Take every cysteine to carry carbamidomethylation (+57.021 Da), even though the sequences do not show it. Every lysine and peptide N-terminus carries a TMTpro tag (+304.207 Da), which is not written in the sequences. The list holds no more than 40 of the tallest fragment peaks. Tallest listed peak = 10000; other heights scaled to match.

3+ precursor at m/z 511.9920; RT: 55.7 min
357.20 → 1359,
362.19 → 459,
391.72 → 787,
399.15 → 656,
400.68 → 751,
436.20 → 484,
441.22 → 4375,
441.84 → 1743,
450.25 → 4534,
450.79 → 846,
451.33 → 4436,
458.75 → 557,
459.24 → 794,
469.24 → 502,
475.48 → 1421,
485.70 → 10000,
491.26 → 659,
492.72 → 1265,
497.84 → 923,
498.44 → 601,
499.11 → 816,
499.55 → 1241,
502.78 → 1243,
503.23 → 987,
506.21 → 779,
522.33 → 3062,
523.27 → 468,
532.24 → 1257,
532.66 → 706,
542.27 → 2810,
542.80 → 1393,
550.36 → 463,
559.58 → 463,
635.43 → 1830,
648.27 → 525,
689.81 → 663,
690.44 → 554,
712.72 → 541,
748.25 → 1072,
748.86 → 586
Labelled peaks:
* 357.20 = b4 2+
* 400.68 = b5 2+
* 441.22 = b6-H2O 2+
* 450.25 = b6 2+
* 497.84 = b7-H2O 2+
* 522.33 = y2
* 523.27 = y2 isotope
* 542.27 = b8 2+
* 635.43 = y3
Best match: THVASVLAK (confidence 99%)
Modifications: only the fixed ones; Cleavages seen: 5 of 8; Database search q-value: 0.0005; Source protein: Two-component system response regulator (KY5_1795, A0A291Q5Q6); Position in protein: 189-197; Taxon: Streptomyces formicae

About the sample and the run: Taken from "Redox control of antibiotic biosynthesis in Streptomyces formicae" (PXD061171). The sample analysed here came from Streptomyces formicae. The sample: material: whole-cell biomass; medium: SFM agar; time: 5 days growth. Peptides were generated by digestion with trypsin. Mass spectrometer: Orbitrap Eclipse. Fragmentation method: CID. The fragment scans are low resolution (about ±0.5 m/z).